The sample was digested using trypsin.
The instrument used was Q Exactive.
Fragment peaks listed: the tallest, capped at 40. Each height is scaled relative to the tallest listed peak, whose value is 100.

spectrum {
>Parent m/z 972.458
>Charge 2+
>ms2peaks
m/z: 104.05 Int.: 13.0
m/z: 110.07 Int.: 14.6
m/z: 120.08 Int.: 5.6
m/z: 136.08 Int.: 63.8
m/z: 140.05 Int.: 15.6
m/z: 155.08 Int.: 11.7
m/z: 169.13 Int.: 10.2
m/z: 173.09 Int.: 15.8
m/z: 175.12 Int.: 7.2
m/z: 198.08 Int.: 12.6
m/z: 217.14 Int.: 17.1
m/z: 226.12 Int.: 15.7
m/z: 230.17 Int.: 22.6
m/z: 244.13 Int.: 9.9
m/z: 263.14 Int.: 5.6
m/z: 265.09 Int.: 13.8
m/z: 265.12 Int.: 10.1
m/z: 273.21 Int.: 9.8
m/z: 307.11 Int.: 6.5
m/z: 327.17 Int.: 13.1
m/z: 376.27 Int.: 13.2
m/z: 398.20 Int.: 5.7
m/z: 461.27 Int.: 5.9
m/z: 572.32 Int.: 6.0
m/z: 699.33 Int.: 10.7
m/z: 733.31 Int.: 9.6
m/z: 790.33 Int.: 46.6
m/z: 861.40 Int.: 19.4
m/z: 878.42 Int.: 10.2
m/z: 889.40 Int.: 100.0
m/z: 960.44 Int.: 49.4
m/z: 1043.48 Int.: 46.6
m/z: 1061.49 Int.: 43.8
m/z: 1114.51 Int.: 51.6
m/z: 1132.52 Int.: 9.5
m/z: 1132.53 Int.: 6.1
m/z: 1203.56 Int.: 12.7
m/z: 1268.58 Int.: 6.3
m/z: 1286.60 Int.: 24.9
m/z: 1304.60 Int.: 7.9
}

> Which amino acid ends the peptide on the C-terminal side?
Aspartate (D)

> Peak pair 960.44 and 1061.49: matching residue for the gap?
The separation is 101.05, consistent with threonine (T) at residue mass 101.05.

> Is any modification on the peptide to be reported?
Reportable modification: yes; a TMT 6/10/11-plex tag on the N-terminus and carbamidomethylation on C4.

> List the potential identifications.
(tmt)-DNNC(cam)GVATAATYVLMD
Estimated probability: 99%

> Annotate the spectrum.
889.40 [b6] | 136.08 [Y immonium] | 1114.51 [b9-H2O] | 960.44 [b7] | 1043.48 [b8-H2O] | 790.33 [b5] | 1061.49 [b8] | 1286.60 [b11-H2O] | 230.17 [tag ion] | 861.40 [a6] | 173.09 [internal AT] | 226.12 [internal ATA-H2O] | 265.09 [y2] | 104.05 [M immonium] | 1203.56 [b10] | 155.08 [internal AT-H2O] | 265.12 [internal TY] | 244.13 [internal ATA] | 733.31 [b4] | 1304.60 [b11] | 1132.53 [b9] | 263.14 [internal YV]

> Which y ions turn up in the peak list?
y2.